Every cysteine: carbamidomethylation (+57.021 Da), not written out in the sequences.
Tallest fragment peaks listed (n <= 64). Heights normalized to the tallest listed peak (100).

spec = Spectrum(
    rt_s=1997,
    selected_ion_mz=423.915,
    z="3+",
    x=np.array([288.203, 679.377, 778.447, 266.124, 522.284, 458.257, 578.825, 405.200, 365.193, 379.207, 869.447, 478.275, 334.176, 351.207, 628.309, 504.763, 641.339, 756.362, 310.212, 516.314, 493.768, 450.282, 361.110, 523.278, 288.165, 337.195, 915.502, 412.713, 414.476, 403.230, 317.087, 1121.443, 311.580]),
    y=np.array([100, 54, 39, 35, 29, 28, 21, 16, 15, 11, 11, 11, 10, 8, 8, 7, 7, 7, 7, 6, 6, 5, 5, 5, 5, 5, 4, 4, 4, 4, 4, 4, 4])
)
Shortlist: {"LLGAHVYLDLR": "99%"}
Mods: none | Formula: C59H96N16O15 | Explained intensity: 72% | Bonds covered: 9 of 10 | Precursor neutral mass: 1268.723 Da | Order taken from the database: L10-R11
Assignments:
int. GAH	266.124
y2	288.203
int. GAHV	365.193
int. LGAH	379.207
y3	403.230
y7 2+	458.257
y8 2+	493.768
y4	516.314
y9 2+	522.284
y10 2+	578.825
y5	679.377
y6	778.447
y7	915.502

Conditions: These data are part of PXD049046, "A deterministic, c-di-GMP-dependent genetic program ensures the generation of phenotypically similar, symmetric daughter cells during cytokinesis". The sample was taken from Myxococcus xanthus. Conditions of this sample: material: cells; treatment: biotin 100 µM and cephalexin 35 µg/ml; time: 4 h; medium: 1% CTT liquid medium; extract: streptavidin enrichment of biotinylated proteins, on-bead tryptic digest. The sample was digested using trypsin. Precursors were fragmented using HCD; instrument: Orbitrap Exploris 480.